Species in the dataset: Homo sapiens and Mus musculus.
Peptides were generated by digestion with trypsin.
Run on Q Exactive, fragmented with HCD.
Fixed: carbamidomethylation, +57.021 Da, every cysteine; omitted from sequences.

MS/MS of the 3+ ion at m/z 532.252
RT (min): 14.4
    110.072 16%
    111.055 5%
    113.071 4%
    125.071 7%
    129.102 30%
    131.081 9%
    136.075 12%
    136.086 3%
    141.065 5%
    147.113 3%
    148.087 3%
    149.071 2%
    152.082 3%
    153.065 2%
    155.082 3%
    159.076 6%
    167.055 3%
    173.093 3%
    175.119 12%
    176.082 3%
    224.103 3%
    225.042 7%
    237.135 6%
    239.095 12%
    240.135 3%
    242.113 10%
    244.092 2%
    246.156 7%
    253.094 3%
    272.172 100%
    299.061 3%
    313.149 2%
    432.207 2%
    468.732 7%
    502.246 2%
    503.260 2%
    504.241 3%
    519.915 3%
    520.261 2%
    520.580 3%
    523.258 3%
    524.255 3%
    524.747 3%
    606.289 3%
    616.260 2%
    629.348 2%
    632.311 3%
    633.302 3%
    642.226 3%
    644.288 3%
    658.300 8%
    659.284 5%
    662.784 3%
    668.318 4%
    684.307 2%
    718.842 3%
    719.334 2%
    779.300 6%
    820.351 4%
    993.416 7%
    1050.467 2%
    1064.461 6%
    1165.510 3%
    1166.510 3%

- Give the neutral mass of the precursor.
  With 1.00728 as the proton mass, (m/z − 1.00728) × 3 = 1593.734 Da.

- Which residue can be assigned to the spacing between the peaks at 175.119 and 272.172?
  The gap equals 97.053 and corresponds to proline (P), which has a residue mass of 97.053.

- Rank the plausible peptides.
  GTTATLHCGATHDPR
Estimated probability: 0.99

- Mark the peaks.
  110.072 (Imm-H) | 131.081 (a2) | 141.065 (b2-H2O) | 155.082 (int(TA-H2O)) | 159.076 (b2) | 173.093 (int(TA)) | 175.119 (y1) | 242.113 (b3-H2O) | 253.094 (int(HD)) | 272.172 (y2) | 313.149 (b4-H2O) | 432.207 (b5) | 524.255 (y4) | 668.318 (y12++) | 718.842 (y13++) | 1050.467 (y9)